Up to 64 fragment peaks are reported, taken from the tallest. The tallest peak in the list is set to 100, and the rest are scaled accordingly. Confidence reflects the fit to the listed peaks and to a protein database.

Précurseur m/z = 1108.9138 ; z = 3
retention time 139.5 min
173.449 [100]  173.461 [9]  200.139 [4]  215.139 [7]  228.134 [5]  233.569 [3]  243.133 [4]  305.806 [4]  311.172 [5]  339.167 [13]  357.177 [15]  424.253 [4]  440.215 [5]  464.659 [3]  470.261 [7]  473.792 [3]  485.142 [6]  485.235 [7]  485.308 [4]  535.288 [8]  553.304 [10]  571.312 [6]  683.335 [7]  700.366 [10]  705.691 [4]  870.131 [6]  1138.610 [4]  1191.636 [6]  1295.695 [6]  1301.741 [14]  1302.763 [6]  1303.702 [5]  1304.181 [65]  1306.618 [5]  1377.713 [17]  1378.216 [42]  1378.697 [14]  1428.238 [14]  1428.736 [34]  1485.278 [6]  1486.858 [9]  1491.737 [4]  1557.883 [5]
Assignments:
- 215.14: a2
- 243.13: b2
- 339.17: b3-H2O
- 357.18: b3
- 470.26: b4
- 553.30: b5-H2O
- 571.31: b5
- 700.37: b6-H2O
- 1301.74: y12
- 1304.18: y24²⁺
- 1377.71: y25²⁺
- 1378.22: y25²⁺ 13C
- 1428.24: y26²⁺
- 1428.74: y26²⁺ 13C
- 1486.86: y14
- 1557.88: y15
Proposed peptide: ELNLTFPETYSEETLAGKPVVFEVTVNAVK
Confidence: strong
PTMs: none; Mass error: +0.6 ppm; Share of listed intensity explained: 53%; Cleavages seen: 8 of 29; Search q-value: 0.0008; From protein: peptidylprolyl isomerase (tig, A0AA41FBX0); Protein positions: 132-161; Taxon: Enterocloster citroniae; Precursor neutral mass: 3323.720 Da

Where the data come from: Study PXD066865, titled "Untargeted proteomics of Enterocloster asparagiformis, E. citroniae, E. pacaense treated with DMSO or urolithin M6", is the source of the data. Sample details: material: cell lysate; treatment: vehicle (DMSO); time: 4 h. Digested with trypsin. The measurements were made on Orbitrap Fusion.